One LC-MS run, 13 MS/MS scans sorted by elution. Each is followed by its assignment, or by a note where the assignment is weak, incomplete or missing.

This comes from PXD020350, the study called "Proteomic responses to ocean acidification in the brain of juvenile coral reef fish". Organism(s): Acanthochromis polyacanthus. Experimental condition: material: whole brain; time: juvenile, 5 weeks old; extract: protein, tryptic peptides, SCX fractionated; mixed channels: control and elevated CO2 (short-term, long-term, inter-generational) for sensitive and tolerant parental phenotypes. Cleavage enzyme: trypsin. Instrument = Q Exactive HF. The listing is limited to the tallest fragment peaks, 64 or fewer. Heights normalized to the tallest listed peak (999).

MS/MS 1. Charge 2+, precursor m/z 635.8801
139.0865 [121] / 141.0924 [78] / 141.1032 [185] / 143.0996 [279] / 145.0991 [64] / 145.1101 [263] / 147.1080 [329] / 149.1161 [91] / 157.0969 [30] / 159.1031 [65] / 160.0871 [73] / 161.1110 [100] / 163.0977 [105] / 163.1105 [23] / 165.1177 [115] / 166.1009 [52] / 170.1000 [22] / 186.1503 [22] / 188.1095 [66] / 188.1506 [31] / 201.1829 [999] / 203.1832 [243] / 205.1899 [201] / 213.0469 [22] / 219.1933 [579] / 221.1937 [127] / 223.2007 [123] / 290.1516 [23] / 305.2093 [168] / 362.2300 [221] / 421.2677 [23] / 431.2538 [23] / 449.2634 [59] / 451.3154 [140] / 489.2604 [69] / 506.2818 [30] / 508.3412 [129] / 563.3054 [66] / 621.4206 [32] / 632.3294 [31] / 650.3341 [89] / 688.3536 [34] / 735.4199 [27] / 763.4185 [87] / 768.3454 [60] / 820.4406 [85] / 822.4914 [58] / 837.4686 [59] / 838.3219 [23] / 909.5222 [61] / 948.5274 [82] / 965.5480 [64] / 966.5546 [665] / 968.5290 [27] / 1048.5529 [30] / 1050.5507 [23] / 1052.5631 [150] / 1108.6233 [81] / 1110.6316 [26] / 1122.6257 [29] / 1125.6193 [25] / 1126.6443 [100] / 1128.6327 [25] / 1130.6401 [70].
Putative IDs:
1) (+304.21)-GSGGSLGK(+304.21) (99%)
Source protein: Secretory carrier-associated membrane protein (A0A3Q1EX47)
Protein's organism: Acanthochromis polyacanthus
Observed mass: 1269.746 Da
Stretches of unproven order: none
Explained peaks: b1 362.2300; whole tag 305.2093; y1 451.3154; y2 508.3412; b5 650.3341; b6 763.4185; b7 820.4406; b4 563.3054; y7 909.5222; b2 449.2634; y6 822.4914; y3 621.4206; b5-H2O 632.3294; b3 506.2818; a6 735.4199; b2-H2O 431.2538; a2 421.2677

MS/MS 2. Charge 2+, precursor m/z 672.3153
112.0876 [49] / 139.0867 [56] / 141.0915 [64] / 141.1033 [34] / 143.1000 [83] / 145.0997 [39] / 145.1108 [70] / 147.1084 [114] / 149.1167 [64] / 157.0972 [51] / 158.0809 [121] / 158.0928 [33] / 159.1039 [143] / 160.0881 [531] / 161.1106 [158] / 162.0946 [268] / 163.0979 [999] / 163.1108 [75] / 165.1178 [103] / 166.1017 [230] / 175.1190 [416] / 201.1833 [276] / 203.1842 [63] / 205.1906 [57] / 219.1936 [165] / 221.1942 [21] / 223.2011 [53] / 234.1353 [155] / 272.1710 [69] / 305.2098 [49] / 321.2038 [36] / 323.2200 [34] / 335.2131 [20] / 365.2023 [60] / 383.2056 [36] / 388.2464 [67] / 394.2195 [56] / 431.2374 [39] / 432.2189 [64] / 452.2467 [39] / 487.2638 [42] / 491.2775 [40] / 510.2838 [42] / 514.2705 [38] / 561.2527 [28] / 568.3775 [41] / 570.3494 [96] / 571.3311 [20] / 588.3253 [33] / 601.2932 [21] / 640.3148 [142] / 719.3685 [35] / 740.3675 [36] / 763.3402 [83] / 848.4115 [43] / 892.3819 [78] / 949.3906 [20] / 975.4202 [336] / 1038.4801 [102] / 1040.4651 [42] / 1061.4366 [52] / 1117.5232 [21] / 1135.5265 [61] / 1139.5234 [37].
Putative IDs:
1) (+304.21)-M(+15.99)EAMEQER (90%)
Observed mass: 1342.616 Da
Stretches of unproven order: A3-E5
Explained peaks: y1 175.1190; precursor-CH4SO++ 640.3148; y6 763.3402; y7 892.3819; y3 432.2189; whole tag 305.2098; R-NH3 immonium 112.0876; b5-CH4SO 848.4115; b6 1040.4651; b1 452.2467; b4-CH4SO 719.3685; b3-CH4SO 588.3253; y1-NH3 158.0928

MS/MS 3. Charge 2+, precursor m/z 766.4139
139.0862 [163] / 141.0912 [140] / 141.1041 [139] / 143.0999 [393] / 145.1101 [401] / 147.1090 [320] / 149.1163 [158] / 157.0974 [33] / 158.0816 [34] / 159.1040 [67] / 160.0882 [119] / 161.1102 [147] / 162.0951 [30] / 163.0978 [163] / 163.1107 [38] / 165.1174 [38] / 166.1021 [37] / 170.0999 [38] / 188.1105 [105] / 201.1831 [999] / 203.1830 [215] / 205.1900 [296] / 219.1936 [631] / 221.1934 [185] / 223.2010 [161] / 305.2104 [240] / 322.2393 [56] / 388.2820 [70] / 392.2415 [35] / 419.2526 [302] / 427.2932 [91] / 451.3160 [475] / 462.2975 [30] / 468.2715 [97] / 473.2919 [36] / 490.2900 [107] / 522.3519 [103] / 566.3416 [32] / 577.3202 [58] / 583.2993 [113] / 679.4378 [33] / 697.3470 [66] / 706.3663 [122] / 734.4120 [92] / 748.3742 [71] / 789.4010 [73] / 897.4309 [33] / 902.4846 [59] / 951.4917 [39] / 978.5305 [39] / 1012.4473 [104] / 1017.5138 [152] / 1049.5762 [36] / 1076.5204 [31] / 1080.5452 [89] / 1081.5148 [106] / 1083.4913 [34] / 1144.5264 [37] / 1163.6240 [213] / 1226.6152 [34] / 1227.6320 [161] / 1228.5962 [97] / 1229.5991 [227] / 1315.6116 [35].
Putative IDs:
1) (+304.21)-NASEM(+15.99)IDK(+304.21) (90%)
Source protein: ATP synthase subunit gamma (A0A3Q1FEA9)
Protein's organism: Acanthochromis polyacanthus
Observed mass: 1530.813 Da
Stretches of unproven order: M5-I6
Explained peaks: y1 451.3160; b1 419.2526; whole tag 305.2104; b7-CH4SO 1017.5138; b4 706.3663; b2 490.2900; b7 1081.5148; precursor-CH4SO++ 734.4120; b5-CH4SO 789.4010; b6-CH4SO 902.4846; b3 577.3202; y6-CH4SO 978.5305; y7-CH4SO 1049.5762; y2 566.3416; a2 462.2975

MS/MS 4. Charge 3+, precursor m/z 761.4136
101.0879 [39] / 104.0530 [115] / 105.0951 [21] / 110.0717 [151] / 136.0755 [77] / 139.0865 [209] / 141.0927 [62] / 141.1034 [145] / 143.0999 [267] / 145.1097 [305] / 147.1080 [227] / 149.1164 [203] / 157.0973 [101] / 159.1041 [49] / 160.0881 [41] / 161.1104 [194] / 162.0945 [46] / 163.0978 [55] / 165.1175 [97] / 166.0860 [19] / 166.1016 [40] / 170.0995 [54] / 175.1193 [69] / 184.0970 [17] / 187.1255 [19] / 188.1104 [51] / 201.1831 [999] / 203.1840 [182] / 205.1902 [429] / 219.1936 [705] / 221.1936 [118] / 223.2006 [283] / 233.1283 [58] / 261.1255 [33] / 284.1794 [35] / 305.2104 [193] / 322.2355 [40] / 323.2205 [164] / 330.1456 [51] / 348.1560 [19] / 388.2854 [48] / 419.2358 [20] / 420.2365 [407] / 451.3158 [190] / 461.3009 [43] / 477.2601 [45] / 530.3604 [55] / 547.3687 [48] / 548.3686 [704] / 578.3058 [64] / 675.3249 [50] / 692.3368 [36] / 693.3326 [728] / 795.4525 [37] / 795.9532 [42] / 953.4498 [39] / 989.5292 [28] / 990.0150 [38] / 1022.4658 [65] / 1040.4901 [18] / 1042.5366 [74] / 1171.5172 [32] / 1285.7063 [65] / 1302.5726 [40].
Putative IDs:
1) (+304.21)-DGTDPYSMMK(+304.21)PK(+304.21) (99%)
Observed mass: 2281.219 Da
Stretches of unproven order: P5-Y6
Explained peaks: b4 693.3326; y2 548.3686; b1 420.2365; whole tag 305.2104; y1 451.3158; M immonium 104.0530; Y immonium 136.0755; PYSMMK(+304.21) internal 1042.5366; b7-H2O 1022.4658; b3 578.3058; y2-H2O 530.3604; PYS-H2O internal 330.1456; b4-H2O 675.3249; b2 477.2601; y8++ 13C 795.9532; b9 1302.5726; b6 953.4498; y8++ 795.4525; b8 1171.5172; PYS internal 348.1560; b7 1040.4901

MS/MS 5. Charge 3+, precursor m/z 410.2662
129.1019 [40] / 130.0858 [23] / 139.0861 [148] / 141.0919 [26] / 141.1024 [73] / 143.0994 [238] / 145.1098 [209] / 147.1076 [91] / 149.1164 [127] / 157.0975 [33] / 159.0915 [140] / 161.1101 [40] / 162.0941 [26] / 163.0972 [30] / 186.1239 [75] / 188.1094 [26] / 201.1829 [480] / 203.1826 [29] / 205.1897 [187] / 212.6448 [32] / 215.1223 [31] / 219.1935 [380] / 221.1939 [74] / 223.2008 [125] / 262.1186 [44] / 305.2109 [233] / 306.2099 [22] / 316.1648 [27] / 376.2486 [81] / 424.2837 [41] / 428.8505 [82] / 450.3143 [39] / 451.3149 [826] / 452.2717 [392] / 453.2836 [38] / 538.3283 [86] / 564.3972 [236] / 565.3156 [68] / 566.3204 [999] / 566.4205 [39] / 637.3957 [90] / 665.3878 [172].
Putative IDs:
1) (+42.01)-EALLPVLK(+304.21) (70%)
Observed mass: 1227.777 Da
Explained peaks: b5 566.3204; y1 451.3149; y2 564.3972; whole tag 305.2109; b6 665.3878; a6 637.3957

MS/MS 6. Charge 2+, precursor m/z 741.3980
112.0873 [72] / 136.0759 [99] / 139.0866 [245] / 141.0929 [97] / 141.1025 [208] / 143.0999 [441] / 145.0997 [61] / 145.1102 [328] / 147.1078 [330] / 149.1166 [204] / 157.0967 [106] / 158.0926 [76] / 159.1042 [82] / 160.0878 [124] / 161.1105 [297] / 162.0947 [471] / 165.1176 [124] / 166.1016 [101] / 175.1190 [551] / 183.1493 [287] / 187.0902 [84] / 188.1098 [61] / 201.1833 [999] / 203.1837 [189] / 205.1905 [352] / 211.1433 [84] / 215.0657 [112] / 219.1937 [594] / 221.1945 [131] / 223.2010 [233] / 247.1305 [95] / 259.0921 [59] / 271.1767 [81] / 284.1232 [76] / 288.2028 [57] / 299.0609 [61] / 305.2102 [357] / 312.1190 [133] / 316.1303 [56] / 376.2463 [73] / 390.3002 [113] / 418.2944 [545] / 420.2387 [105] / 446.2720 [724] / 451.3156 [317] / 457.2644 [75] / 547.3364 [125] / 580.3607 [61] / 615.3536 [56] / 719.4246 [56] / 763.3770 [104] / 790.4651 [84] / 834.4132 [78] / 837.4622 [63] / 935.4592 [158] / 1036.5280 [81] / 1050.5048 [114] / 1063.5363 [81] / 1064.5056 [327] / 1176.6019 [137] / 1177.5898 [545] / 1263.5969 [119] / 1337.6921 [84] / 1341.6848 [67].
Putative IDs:
1) (+304.21)-IETAAMDGTLR (99%)
Source protein: Low density lipoprotein receptor-related protein 1Ab (A0A3Q1F5X9)
Protein's organism: Acanthochromis polyacanthus
Observed mass: 1480.781 Da
Stretches of unproven order: M6-D7, G8-T9
Explained peaks: y4 446.2720; y1 175.1190; b1 418.2944; whole tag 305.2102; y10 1064.5056; y9 935.4592; b2 547.3364; a1 390.3002; y7 763.3770; b5 790.4651; b7 1036.5280; y2-NH3 271.1767; y8 834.4132; y1-NH3 158.0926; R-NH3 immonium 112.0873; y2 288.2028; b4 719.4246

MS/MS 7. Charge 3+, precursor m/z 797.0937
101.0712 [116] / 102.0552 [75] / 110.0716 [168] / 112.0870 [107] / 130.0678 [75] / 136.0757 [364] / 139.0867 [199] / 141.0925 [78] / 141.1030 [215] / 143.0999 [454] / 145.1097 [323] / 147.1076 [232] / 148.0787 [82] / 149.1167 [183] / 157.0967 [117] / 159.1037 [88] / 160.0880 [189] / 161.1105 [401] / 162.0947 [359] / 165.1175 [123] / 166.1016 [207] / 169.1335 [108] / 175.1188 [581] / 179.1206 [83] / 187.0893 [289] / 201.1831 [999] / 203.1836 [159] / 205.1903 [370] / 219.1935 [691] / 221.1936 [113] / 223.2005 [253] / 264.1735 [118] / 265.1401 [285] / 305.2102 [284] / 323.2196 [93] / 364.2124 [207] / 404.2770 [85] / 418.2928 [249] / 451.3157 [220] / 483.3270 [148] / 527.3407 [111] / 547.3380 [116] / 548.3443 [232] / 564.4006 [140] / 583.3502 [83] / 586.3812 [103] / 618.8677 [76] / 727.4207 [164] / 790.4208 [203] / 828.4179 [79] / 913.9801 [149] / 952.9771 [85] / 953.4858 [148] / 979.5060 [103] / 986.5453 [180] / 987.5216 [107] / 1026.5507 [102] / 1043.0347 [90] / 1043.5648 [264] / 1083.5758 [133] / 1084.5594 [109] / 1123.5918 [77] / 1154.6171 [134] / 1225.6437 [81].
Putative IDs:
1) (+304.21)-LEEGGPVYSPTLDAEPVRR (90%)
Observed mass: 2388.259 Da
Stretches of unproven order: E3-G5, P6-V7, Y8-D13, A14-E15, P16-R18
Explained peaks: y1 175.1188; Y immonium 136.0757; whole tag 305.2102; b1 418.2928; y6++ 364.2124; b5 790.4208; b7 986.5453; y6 727.4207; y4++ 264.1735; b2 547.3380; y4 527.3407; R-NH3 immonium 112.0870; E immonium 102.0552

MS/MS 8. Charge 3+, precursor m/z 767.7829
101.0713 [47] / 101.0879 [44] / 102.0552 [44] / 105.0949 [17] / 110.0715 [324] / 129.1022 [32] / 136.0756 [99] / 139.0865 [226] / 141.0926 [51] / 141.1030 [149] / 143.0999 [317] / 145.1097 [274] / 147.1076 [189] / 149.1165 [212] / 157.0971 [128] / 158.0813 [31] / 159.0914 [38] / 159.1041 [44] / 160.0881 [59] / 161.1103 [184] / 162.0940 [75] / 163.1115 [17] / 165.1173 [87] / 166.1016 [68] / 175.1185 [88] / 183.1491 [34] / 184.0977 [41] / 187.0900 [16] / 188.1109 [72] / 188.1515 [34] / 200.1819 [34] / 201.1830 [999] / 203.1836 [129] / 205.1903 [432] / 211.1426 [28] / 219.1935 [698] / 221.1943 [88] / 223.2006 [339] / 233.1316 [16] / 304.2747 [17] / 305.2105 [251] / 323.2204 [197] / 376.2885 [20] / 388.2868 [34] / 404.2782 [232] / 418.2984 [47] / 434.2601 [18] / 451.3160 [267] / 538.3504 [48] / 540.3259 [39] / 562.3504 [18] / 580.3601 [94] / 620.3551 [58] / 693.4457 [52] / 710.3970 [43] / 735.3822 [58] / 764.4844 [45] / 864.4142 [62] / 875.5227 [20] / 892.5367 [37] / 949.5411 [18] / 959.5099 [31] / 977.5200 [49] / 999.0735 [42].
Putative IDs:
1) (+304.21)-VTDDEIK(+304.21)QALEK(+304.21) (90%)
Observed mass: 2300.327 Da
Stretches of unproven order: T2-D3
Explained peaks: y1 451.3160; whole tag 305.2105; b1 404.2782; y2 580.3601; b5 864.4142; b4 735.3822; b3 620.3551; y3 693.4457; b6 977.5200; Q immonium 101.0713; y4 764.4844; E immonium 102.0552; y5 892.5367; b6-H2O 959.5099; y5-NH3 875.5227; a1 376.2885; y2-H2O 562.3504; y11++ 949.5411

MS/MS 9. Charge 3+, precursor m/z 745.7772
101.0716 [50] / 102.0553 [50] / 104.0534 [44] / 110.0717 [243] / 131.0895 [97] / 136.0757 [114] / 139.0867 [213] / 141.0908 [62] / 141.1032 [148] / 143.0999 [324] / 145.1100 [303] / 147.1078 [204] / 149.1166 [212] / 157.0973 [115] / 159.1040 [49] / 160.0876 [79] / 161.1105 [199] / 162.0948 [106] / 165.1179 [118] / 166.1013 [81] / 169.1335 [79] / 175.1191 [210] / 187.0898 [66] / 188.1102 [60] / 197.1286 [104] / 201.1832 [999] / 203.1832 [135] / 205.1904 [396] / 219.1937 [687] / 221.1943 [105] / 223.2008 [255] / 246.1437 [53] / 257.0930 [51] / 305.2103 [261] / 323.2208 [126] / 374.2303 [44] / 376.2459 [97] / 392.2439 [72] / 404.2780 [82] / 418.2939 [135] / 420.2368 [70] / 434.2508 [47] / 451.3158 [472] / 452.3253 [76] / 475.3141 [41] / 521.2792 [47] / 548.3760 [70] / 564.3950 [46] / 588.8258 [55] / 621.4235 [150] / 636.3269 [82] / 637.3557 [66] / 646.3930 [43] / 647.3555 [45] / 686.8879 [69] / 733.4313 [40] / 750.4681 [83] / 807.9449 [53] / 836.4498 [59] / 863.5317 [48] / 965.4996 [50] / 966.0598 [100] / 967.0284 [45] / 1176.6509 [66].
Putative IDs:
1) (+304.21)-SEVLRDTAPVIEGIK(+304.21) (90%)
Observed mass: 2234.310 Da
Stretches of unproven order: V3-L4, R5-A8
Explained peaks: y1 451.3158; whole tag 305.2103; y3 621.4235; y4 750.4681; b1 392.2439; b10++ 686.8879; b8 1176.6509; b9++ 637.3557; b13++ 836.4498; b8++ 588.8258; b12++ 807.9449; E immonium 102.0553; y5 863.5317; b2 521.2792; y2 564.3950; b4 733.4313

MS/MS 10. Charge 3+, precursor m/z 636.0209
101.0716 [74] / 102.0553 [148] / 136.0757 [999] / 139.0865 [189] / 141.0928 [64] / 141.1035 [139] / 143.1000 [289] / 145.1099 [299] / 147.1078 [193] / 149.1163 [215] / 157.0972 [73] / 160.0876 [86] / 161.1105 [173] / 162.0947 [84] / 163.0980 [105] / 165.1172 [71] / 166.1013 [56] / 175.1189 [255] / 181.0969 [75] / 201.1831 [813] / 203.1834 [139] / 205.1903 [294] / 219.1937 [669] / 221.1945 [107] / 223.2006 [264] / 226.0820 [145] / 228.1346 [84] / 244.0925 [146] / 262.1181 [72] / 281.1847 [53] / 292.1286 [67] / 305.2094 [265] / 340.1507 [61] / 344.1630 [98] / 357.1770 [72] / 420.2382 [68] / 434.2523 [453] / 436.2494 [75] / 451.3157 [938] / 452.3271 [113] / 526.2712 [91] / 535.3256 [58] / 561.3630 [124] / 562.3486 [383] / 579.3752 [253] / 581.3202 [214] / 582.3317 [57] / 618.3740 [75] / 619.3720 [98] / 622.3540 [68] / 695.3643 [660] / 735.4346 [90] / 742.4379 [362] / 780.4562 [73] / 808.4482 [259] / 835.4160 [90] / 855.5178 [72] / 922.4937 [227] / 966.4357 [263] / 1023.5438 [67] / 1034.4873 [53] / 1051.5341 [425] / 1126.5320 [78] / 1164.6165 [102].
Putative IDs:
1) (+304.21)-EFNLNELYQK(+304.21) (99%)
Observed mass: 1905.041 Da
Stretches of unproven order: none
Explained peaks: Y immonium 136.0757; y1 451.3157; b3 695.3643; b1 434.2523; b6 1051.5341; y2-NH3 562.3486; y3 742.4379; whole tag 305.2094; b4 808.4482; y2 579.3752; b5 922.4937; b2 581.3202; E immonium 102.0553; NE internal 244.0925; NE-H2O internal 226.0820; y2-H2O 561.3630; b7 1164.6165; NL internal 228.1346; Q immonium 101.0716; a4 780.4562; FN internal 262.1181; LNE internal 357.1770; y4 855.5178; YQ internal 292.1286; a6 1023.5438

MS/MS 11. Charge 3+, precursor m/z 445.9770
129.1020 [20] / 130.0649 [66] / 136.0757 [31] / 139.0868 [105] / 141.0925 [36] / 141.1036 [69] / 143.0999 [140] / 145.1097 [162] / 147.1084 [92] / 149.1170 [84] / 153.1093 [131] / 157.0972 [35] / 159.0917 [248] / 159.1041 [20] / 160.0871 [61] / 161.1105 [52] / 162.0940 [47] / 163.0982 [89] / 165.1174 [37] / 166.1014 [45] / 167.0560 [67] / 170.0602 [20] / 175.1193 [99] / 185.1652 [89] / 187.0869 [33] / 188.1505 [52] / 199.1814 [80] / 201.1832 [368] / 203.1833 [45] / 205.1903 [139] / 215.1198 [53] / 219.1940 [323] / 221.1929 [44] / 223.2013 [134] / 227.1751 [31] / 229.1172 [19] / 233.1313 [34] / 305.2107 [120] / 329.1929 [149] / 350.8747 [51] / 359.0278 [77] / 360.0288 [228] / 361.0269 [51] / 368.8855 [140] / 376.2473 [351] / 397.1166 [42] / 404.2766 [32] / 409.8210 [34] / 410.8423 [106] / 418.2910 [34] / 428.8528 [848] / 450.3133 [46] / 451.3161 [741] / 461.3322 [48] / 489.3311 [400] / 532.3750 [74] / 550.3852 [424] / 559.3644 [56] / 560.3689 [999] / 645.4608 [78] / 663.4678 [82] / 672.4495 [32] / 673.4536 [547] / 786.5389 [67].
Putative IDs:
1) (+304.21)-ALALLVK(+304.21) (95%)
Observed mass: 1334.909 Da
Stretches of unproven order: none
Explained peaks: b3 560.3689; y1 451.3161; b4 673.4536; y2 550.3852; b2 489.3311; b1 376.2473; whole tag 305.2107; y3 663.4678; LL-CO internal 199.1814; y3-H2O 645.4608; a3 532.3750; b5 786.5389; a2 461.3322; LL internal 227.1751

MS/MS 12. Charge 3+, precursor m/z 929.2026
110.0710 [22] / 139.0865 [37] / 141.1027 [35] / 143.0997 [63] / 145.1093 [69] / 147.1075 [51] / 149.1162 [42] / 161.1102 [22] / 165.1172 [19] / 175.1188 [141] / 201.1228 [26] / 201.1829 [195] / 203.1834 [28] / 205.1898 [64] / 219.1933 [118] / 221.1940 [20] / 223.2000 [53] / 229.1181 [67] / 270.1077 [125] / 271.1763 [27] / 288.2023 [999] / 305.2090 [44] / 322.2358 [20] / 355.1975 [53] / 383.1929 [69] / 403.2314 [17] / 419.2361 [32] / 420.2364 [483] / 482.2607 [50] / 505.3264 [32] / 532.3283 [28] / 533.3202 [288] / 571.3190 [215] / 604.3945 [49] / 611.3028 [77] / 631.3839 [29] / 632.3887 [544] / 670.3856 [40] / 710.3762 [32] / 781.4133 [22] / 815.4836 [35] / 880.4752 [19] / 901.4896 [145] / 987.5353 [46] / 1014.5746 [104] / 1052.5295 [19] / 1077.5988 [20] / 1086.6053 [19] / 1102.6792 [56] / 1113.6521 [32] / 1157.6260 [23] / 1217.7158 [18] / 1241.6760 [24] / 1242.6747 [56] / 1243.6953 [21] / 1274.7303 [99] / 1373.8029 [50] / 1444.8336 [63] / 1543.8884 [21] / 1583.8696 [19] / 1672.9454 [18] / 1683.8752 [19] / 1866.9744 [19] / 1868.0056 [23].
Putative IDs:
1) (+304.21)-DIVPGDIVEVAVGDK(+304.21)VPADIR (99%)
Observed mass: 2784.586 Da
Stretches of unproven order: P4-D6, P17-A18
Explained peaks: y2 288.2023; b3 632.3887; b1 420.2364; b2 533.3202; y5 571.3190; b6 901.4896; y1 175.1188; PGD internal 270.1077; b7 1014.5746; y9 1274.7303; PGDIVE internal 611.3028; PGDI internal 383.1929; DI internal 229.1181; y11 1444.8336; b9 1242.6747; y7 1102.6792; PGDIV internal 482.2607; y10 1373.8029; a3 604.3945; whole tag 305.2090; y6 670.3856; b8 1113.6521; a2 505.3264; y2-NH3 271.1763; DI-CO internal 201.1228; y12 1543.8884; y18++ 1077.5988; y8 1217.7158; y13 1672.9454; y3 403.2314

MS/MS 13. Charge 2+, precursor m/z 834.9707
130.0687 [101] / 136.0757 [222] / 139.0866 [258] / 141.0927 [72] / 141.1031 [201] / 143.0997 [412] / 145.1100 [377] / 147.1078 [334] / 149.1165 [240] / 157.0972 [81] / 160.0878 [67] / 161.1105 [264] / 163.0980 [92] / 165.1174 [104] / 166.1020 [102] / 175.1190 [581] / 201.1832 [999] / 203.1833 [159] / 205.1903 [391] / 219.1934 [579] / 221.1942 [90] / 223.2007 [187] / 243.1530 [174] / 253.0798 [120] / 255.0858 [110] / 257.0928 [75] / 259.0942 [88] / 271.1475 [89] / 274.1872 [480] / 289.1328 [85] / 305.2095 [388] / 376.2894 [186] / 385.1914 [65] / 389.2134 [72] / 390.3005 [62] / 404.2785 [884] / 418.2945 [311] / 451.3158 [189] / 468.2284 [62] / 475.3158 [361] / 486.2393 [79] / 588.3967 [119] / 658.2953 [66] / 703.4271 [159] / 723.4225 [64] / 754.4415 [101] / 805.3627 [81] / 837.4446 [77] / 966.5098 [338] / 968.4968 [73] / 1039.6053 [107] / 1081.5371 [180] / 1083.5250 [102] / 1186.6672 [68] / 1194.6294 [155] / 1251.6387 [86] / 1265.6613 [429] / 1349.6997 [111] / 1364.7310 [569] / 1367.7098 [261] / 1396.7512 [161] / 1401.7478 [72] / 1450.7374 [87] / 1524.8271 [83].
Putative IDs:
1) (+304.21)-VALDMTTLTIMR (90%)
Source protein: 26S proteasome regulatory subunit 10B (A0A3Q1ETF2)
Protein's organism: Acanthochromis polyacanthus
Observed mass: 1667.927 Da
Stretches of unproven order: M5-M11
Explained peaks: b1 404.2785; y1 175.1190; y11 1265.6613; whole tag 305.2095; b2 475.3158; y8 966.5098; a1 376.2894; y9 1081.5371; b4 703.4271; y10 1194.6294; b3 588.3967; y2-NH3 289.1328